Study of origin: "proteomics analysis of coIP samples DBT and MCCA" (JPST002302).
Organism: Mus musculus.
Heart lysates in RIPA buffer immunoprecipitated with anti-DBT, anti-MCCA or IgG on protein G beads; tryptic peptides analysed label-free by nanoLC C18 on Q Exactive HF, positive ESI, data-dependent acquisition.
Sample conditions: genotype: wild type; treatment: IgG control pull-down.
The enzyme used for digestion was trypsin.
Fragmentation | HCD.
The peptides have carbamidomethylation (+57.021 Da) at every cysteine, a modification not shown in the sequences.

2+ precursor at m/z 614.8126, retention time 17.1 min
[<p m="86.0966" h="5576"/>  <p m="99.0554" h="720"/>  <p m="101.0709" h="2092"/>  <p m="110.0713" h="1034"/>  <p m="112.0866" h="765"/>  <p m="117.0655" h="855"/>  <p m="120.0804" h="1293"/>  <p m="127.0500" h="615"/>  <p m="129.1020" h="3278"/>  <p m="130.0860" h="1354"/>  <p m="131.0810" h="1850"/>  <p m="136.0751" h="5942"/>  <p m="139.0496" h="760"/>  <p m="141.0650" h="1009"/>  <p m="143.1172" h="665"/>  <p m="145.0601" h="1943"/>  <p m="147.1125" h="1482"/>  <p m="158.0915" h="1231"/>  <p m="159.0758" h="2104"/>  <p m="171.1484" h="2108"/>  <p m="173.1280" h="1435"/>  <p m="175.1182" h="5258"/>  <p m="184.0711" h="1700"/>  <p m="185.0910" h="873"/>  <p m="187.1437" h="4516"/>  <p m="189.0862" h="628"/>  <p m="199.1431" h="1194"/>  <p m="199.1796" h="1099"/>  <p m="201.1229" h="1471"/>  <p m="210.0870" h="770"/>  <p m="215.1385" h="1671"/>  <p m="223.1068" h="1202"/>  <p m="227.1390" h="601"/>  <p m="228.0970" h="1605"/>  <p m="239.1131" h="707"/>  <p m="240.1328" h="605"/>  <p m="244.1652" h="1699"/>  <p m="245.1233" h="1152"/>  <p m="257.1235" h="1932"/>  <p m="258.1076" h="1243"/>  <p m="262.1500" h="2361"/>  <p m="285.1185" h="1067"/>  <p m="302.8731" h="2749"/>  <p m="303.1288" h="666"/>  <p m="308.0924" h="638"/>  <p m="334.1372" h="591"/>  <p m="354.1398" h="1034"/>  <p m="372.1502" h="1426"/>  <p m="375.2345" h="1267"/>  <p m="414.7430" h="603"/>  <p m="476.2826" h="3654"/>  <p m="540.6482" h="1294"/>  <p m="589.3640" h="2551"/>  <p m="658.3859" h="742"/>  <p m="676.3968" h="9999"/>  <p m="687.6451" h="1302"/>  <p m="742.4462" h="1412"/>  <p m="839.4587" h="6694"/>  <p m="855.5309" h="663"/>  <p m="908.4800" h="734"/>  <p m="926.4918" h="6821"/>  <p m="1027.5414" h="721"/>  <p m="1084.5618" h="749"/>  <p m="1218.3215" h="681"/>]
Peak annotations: y1 175.1182, y2 262.1500, y3 375.2345, y4 476.2826, y5 589.3640, y6 676.3968, y7 839.4587, y8 926.4918, y9 1027.5414, y10 1084.5618, b2 145.0601, b4 303.1288, y1-NH3 158.0915, y2-NH3 245.1233, y6-H2O 658.3859, y8-H2O 908.4800, b2-H2O 127.0500, b3-H2O 184.0711, b4-H2O 285.1185, b5-H2O 372.1502, a2 117.0655, int(GT-CO) 131.0810, int(GT-H2O) 141.0650, int(GT) 159.0758, int(SL-CO) 173.1280, int(LT-CO) 187.1437, int(TS) 189.0862, int(SL) 201.1229, int(LT) 215.1385, immonium L/I 86.0966, immonium R-NH3 112.0866, immonium Y 136.0751
First choice: GSGTSYSLTISR
Conf.: 99%
Formula: C51H85N15O20; Precursor mass error: +0.9 ppm; Intensity explained: 67%; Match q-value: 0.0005; Measured neutral mass: 1227.611 Da